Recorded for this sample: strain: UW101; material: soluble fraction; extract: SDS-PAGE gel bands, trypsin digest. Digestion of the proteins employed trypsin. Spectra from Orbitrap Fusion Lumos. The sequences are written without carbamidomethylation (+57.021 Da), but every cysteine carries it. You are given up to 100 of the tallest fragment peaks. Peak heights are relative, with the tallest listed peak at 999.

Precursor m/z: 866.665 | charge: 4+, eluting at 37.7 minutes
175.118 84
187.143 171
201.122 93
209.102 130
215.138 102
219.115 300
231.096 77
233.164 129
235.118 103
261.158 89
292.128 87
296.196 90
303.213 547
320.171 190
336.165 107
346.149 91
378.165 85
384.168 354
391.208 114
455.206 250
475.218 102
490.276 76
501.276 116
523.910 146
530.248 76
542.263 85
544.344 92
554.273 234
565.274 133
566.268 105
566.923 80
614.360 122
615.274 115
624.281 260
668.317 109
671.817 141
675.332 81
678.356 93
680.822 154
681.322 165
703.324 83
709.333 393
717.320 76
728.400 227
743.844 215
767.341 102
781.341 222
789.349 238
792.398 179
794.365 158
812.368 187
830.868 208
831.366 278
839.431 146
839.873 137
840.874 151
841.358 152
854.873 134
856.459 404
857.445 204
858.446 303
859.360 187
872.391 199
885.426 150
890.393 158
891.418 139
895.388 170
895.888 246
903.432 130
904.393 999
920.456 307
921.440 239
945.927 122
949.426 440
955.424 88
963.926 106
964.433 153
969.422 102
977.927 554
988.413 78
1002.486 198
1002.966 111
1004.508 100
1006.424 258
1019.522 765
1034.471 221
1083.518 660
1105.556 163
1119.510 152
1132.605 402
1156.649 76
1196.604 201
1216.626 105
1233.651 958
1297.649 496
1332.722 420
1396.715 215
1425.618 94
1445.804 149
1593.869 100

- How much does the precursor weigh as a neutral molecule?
  Result 3462.631 Da; calc: (m/z − 1.00728) × 4.

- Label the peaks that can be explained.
  303.213 y2 +RK, 565.274 y4 +M(ox)D, 678.356 y5 +I, 792.398 y6 +N, 920.456 y7 +Q, 1083.518 y8 +Y, 542.263 y8(2+), 1196.604 y9 +L, 1297.649 y10 +T, 1396.715 y11 +V, 384.168 b3 +M(ox)VH, 455.206 b4 +A, 554.273 b5 +V, 668.317 b6 +N, 812.368 b8 +SG, 949.426 b9 +H, 475.218 b9(2+), 624.281 b13(2+), 680.822 b14(2+) +L, 709.333 b15(2+) +G, 789.349 b16(2+) +C, 839.873 b17(2+) +T, 904.393 b18(2+) +E, 977.927 b19(2+) +F, 1034.471 b20(2+) +L, 891.418 b25(3+), 501.276 y4-64, 614.360 y5-64, 728.400 y6-64, 856.459 y7-64, 903.432 y7-17, 1019.522 y8-64, 1132.605 y9-64, 1233.651 y10-64, 1332.722 y11-64, 1445.804 y12-64, 320.171 b3-64, 391.208 b4-64, 490.276 b5-64, 794.365 b8-18, 885.426 b9-64, 615.274 b13-18(2+), 671.817 b14-18(2+), 830.868 b17-18(2+), 831.366 b17-17(2+), 895.388 b18-18(2+), 895.888 b18-17(2+), 969.422 b19-17(2+), 219.115 a2, 187.143 int TL-28, 201.122 int SL, 209.102 int HA, 215.138 int TL, 231.096 int TE, 233.164 int FL-28, 235.118 int HP, 261.158 int FL, 292.128 int YQ, 378.165 int TEF, 681.322 b14(2+) M+1

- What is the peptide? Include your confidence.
  M(ox)VHAVNSGHPGGSLGCTEFLVTLYQNIM(ox)DRK (firm)